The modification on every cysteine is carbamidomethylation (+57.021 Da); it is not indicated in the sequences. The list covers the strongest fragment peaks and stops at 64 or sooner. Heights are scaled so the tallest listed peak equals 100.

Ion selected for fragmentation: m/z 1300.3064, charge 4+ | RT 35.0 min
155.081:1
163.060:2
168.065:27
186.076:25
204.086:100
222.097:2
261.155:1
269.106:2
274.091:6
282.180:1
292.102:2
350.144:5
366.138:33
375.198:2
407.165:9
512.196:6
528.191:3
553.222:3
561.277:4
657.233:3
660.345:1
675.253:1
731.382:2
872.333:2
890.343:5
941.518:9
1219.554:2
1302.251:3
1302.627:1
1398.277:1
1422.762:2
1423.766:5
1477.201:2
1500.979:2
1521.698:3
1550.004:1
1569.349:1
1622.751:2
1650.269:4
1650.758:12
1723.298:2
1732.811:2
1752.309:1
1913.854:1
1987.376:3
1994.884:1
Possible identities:
1. MHYDQSQPPYYN[+2100.7615]VTAM[+15.9949]NVPIAVWNGGK at M+1: strong
Modified residues: an N-glycan of composition HexNAc5Hex4Fuc1NeuAc1 on N12 and oxidation on M16
Intensity explained: 83%
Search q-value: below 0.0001
Measured neutral mass: 5197.196 Da (M+1 peak)
Residues the ladder does not order: M1-H2, Y3-Q5, S6-Q7, P8-V18, P19-I20, G25-K27
Ion assignments:
mz,ion
204.086,HexNAc
366.138,HexHexNAc
168.065,HexNAc-2H2O
186.076,HexNAc-H2O
1650.758,Y1(2+) M+1
941.518,y9
512.196,HexHexNAcFuc
274.091,NeuAc-H2O
890.343,b7
1650.269,Y1(2+)
561.277,y5
657.233,HexHexNAcNeuAc
528.191,Hex2HexNAc
292.102,NeuAc
731.382,y7
872.333,b7-H2O
1723.298,Y1+Fuc(2+)
269.106,b2
375.198,y4
261.155,y3
660.345,y6
1913.854,Y4(2+)
282.180,int. PIA
675.253,b5
1994.884,Y5(2+)

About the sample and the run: Proteolysis: trypsin. The fragmentation method was HCD.